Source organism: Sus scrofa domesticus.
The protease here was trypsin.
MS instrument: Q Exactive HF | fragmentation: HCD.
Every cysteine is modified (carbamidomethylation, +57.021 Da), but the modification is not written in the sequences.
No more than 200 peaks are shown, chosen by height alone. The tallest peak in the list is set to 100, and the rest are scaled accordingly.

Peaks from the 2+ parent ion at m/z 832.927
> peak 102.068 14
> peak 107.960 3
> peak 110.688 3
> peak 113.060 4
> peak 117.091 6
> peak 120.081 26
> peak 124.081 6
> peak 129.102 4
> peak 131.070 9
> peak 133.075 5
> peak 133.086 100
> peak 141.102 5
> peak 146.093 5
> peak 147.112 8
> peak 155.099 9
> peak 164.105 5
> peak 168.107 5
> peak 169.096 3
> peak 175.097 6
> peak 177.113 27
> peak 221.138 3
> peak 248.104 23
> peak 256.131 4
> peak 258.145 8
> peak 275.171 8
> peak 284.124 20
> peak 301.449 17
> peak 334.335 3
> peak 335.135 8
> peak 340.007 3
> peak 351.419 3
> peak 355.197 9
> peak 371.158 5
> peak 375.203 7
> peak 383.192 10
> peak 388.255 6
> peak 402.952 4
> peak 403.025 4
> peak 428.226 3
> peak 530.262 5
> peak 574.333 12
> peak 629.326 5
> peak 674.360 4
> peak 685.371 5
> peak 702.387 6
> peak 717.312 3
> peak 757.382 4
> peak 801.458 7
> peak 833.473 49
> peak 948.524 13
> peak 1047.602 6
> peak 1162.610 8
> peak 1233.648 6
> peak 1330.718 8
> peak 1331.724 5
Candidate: [Carbamyl]-GFSPADVFVQWLQK
Conf.: 85%
Lower-ranked matches: -
Calculated monoisotopic mass: 1663.8358 Da
Intensity explained: 41%
Cleavages seen: 12 of 13
Precursor neutral mass: 1663.839 Da
Order not shown by the fragments: G1-F2
Peak labels: immonium F (120.081) | y1-H2O (129.102) | y1 (147.112) | b2 (248.104) | int SPA (256.131) | y2-NH3 (258.145) | y2 (275.171) | int PAD (284.124) | b3 (335.135) | int FVQ (375.203) | int PADV (383.192) | y3 (388.255) | int QWL (428.226) | int PADVF (530.262) | y4 (574.333) | int PADVFV (629.326) | y5-NH3 (685.371) | y5 (702.387) | b7 (717.312) | y6 (801.458) | y7 (948.524) | y8 (1047.602) | y9 (1162.610) | y10 (1233.648) | y11 (1330.718) | y11+i (1331.724)